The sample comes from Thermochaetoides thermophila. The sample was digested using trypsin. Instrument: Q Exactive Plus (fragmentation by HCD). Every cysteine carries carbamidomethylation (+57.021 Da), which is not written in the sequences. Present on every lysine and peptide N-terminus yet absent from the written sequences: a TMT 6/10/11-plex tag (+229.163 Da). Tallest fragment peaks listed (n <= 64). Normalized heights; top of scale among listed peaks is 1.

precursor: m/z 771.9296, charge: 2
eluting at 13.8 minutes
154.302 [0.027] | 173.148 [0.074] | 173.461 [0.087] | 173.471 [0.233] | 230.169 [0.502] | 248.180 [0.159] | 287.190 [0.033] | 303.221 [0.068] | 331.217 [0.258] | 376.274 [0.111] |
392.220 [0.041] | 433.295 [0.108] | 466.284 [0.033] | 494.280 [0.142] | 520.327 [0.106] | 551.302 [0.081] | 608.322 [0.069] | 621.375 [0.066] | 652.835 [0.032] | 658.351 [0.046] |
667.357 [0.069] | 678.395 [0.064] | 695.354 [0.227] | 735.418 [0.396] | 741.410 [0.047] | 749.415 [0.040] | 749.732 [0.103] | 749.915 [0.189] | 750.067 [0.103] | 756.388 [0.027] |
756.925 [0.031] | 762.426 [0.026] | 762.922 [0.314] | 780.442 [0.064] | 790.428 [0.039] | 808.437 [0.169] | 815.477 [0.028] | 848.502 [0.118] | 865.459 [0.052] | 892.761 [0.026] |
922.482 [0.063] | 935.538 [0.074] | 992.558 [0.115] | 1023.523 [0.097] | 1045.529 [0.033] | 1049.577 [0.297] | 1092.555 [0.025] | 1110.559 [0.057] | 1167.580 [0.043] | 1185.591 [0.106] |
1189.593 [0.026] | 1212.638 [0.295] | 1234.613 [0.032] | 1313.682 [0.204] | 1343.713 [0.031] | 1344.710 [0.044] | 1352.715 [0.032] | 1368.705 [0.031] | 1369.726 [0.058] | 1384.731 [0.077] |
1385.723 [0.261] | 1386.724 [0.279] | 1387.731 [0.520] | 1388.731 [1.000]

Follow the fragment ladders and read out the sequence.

The precursor has m/z 771.9296 and charge 2+, which gives a neutral mass of 1541.845 Da.

For the y series, read from the C-terminus and start from water plus a proton (19.018):
y1 376.274: +357.256 = K(+229.16)
y2 433.295: +57.021 = G
y3 520.327: +87.032 = S
y4 621.375: +101.048 = T
y5 678.395: +57.020 = G
y6 735.418: +57.023 = G
y7 848.502: +113.084 = L/I
y8 935.538: +87.036 = S
y9 992.558: +57.020 = G
y10 1049.577: +57.019 = G
y11 1212.638: +163.061 = Y
From: last y ion; to: whole peptide (MH+); difference: 330.21 = T with the terminal +229.16

The b-ion series, read from the N-terminus, with a start of 1.007 (one proton):
b1 331.217: +330.210 = T with the terminal +229.16
b2 494.280: +163.063 = Y
b3 551.302: +57.022 = G
b4 608.322: +57.020 = G
b5 695.354: +87.032 = S
b6 808.437: +113.083 = L/I
b7 865.459: +57.022 = G
b8 922.482: +57.023 = G
b9 1023.523: +101.041 = T
b10 1110.559: +87.036 = S
b11 1167.580: +57.021 = G
Subtract the last b ion from the whole peptide (MH+, less water): 357.26 = K(+229.16)

Record: peptide TYGGSIGGTSGK, matched; mass 1541.846 Da, calculated. Telling L from I takes more than these masses.

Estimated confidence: 99%
Fragment annotation:
ion	m/z
y1	376.27
y2	433.30
y3	520.33
y4	621.38
y5	678.40
y6	735.42
y7	848.50
y8	935.54
y9	992.56
y10	1049.58
y11	1212.64
b1	331.22
b2	494.28
b3	551.30
b4	608.32
b5	695.35
b6	808.44
b7	865.46
b8	922.48
b9	1023.52
b10	1110.56
b11	1167.58
b6-H2O	790.43
b10-H2O	1092.56
a1	303.22
a2	466.28
a5	667.36
a6	780.44
precursor-H2O(2+)	762.92
cleaved tag	230.17